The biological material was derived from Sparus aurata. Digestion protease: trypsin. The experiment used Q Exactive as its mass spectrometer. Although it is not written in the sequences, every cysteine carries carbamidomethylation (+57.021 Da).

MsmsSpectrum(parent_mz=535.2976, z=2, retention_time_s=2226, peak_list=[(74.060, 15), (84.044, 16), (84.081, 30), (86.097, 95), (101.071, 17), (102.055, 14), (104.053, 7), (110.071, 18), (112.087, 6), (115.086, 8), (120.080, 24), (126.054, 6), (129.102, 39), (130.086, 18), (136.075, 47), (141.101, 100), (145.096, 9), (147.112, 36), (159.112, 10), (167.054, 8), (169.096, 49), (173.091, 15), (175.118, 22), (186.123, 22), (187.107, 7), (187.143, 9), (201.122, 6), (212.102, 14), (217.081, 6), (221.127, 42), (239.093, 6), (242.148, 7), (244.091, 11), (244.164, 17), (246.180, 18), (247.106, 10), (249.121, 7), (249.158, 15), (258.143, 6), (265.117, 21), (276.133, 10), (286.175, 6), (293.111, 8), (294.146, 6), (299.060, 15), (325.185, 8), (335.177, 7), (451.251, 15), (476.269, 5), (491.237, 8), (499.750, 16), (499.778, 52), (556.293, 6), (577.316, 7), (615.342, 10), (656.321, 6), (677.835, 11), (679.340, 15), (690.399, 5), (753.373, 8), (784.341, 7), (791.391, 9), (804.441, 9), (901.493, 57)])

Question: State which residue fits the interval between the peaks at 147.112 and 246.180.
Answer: That is a gap of 99.068, so it matches valine (V) (residue mass 99.068).

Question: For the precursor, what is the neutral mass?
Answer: A neutral mass of 1068.581 Da follows from (m/z − 1.00728) × 2.

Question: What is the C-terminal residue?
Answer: Lysine (K).

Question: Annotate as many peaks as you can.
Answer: 147.11 is y1 +K; 246.18 is y2 +V; 476.27 is y4 +TE; 577.32 is y5 +T; 690.40 is y6 +L; 804.44 is y7 +N; 901.49 is y8 +P; 451.25 is y8^2+; 499.78 is y9^2+ +P; 169.10 is b2 +AP; 129.10 is y1-H2O; 130.09 is y1-NH3; 141.10 is a2; 212.10 is internal PN; 325.19 is internal PNL; 656.32 is internal PNLTTE; 74.06 is imm(T); 84.04 is imm(E-H2O); 84.08 is imm(K-NH3); 86.10 is imm(L/I); 102.06 is imm(E)

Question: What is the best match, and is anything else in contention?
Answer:
1) APPNLTTEVK	0.99

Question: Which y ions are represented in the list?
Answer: y1, y2, y4, y5, y6, y7, y8 and y9.